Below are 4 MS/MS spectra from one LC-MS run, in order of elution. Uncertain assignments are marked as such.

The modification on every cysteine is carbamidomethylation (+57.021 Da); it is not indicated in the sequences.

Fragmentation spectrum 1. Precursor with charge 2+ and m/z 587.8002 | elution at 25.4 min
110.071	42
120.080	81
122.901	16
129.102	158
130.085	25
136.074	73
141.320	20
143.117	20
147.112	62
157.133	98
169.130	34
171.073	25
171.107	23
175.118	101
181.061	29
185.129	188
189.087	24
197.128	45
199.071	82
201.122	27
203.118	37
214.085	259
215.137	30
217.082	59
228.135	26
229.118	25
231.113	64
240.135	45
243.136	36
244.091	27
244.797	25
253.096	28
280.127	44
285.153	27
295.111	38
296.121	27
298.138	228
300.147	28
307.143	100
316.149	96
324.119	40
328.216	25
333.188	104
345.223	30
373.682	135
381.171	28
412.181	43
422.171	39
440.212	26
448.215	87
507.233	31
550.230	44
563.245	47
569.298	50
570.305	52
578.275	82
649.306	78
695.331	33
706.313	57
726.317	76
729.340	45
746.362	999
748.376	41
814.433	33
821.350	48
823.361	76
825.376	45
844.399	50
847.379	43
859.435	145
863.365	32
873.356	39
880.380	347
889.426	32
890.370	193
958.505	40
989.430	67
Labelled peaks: 175.118 -> y1 +R; 507.233 -> y4 +CTA; 578.275 -> y5 +A; 649.306 -> y6 +A; 746.362 -> y7 +P; 373.682 -> y7^2+; 859.435 -> y8 +L; 958.505 -> y9 +V; 217.082 -> b2 +ES; 316.149 -> b3 +V; 729.340 -> y7-NH3; 199.071 -> b2-H2O; 298.138 -> b3-H2O; 189.087 -> a2; 240.135 -> internal PAA
Best candidate: ESVLPAACTAR (0.95)
Bond coverage: 7 of 10; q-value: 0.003; Stretches of unproven order: E1-S2, C8-A10

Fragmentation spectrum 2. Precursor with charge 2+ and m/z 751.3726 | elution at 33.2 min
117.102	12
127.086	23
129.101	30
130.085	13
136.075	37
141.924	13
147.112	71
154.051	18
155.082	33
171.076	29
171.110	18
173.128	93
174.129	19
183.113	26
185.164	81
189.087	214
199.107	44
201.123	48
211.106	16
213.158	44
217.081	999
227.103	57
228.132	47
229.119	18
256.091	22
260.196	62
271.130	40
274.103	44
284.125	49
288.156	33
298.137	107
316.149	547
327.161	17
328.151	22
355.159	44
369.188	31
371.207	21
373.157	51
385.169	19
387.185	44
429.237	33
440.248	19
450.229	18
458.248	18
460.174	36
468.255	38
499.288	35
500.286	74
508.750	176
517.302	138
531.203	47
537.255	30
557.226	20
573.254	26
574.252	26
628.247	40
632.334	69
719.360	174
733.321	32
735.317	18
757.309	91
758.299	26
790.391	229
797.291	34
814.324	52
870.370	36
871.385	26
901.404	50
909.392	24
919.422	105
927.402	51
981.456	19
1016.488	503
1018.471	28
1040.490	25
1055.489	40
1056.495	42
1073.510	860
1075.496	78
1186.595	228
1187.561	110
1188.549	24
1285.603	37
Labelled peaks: 147.112 -> y1 +K; 260.196 -> y2 +I; 517.302 -> y4 +QE; 632.334 -> y5 +D; 719.360 -> y6 +S; 790.391 -> y7 +A; 919.422 -> y8 +E; 1016.488 -> y9 +P; 508.750 -> y9^2+; 1073.510 -> y10 +G; 537.255 -> y10^2+; 1186.595 -> y11 +L; 217.081 -> b2 +SE; 316.149 -> b3 +V; 429.237 -> b4 +L; 129.101 -> y1-H2O; 130.085 -> y1-NH3; 499.288 -> y4-H2O; 387.185 -> y7-NH3^2+; 1055.489 -> y10-H2O; 1056.495 -> y10-NH3; 298.137 -> b3-H2O; 189.087 -> a2; 288.156 -> a3; 127.086 -> internal GP-CO; 155.082 -> internal GP; 185.164 -> internal VL-CO; 199.107 -> internal PE-CO; 201.123 -> internal EV-CO; 211.106 -> internal EV-H2O; 213.158 -> internal VL; 227.103 -> internal PE; 229.119 -> internal EV; 256.091 -> internal ASD-H2O; 274.103 -> internal ASD; 284.125 -> internal GPE; 355.159 -> internal GPEA; 385.169 -> internal PEAS
Best candidate: SEVLGPEASDQEIK (0.99)
Bond coverage: 11 of 13; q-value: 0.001; Stretches of unproven order: S1-E2, Q11-E12

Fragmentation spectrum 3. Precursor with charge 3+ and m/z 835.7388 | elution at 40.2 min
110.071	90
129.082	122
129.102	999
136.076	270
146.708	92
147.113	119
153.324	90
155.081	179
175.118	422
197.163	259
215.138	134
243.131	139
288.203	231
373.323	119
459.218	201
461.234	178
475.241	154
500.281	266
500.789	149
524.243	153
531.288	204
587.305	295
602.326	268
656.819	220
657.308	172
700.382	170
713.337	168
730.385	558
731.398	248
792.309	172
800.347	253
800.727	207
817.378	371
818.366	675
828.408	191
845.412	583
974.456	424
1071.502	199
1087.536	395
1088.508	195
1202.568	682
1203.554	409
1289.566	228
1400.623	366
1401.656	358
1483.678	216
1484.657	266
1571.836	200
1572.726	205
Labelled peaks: no assignments
Best candidate: unidentified

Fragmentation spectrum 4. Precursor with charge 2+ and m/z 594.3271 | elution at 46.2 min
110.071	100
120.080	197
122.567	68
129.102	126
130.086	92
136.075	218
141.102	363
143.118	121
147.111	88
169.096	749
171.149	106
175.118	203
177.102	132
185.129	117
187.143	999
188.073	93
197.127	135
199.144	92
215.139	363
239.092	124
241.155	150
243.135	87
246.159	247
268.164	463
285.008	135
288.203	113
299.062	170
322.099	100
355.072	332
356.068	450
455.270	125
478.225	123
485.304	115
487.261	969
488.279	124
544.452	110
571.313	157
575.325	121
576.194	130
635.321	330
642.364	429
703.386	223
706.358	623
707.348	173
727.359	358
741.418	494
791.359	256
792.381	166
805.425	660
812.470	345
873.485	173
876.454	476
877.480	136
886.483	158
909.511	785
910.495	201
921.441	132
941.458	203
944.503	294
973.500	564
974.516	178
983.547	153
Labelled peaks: 175.118 -> y1 +R; 246.159 -> y2 +A; 488.279 -> y4 +LE; 635.321 -> y5 +M[Oxidation]; 706.358 -> y6 +A; 805.425 -> y7 +V; 876.454 -> y8 +A; 973.500 -> y9 +P; 487.261 -> y9^2+; 215.139 -> b2 +TL; 909.511 -> y9-CH4SO; 197.127 -> b2-H2O; 187.143 -> a2; 268.164 -> internal PAV
Best candidate: TLPAVAM[Oxidation]LEAR (0.99)
Bond coverage: 8 of 10; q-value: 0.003; Stretches of unproven order: T1-L2, L8-E9

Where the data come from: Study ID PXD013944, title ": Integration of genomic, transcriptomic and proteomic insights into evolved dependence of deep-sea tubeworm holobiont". Metaproteomic profiling of the symbiont-bearing trophosome of a methane-seep tubeworm, integrated with symbiont genome and holobiont transcriptome data, to study host-symbiont interdependence. Trophosome tissue from three individuals served as replicates; there are no experimental treatment groups. Digestion of the proteins employed trypsin. Measured on LTQ Orbitrap.